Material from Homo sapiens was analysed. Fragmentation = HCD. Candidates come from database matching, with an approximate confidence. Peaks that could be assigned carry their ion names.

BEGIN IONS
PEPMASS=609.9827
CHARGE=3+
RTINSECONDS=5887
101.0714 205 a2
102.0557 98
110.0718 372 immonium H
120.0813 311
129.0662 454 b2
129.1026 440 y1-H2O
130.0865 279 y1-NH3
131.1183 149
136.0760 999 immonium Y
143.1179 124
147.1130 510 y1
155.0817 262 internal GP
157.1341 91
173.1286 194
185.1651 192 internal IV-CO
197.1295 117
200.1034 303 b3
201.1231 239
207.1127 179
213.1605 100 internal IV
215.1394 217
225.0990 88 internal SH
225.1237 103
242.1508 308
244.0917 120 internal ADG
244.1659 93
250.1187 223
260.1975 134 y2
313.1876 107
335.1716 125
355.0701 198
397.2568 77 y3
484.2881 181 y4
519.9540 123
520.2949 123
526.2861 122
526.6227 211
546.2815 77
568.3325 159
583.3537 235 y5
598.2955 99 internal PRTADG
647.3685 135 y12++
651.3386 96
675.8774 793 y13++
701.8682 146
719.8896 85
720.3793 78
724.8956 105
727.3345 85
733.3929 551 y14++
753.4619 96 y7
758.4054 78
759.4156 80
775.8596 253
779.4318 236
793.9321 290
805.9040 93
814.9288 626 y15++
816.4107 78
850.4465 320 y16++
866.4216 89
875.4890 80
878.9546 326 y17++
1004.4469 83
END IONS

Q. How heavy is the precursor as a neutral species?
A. The m/z less the proton mass (1.00728), all multiplied by 3, is 1826.926 Da.

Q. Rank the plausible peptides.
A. AGAYDGPRTADGIVSHLK
Conf.: 99%
Alternatives: none found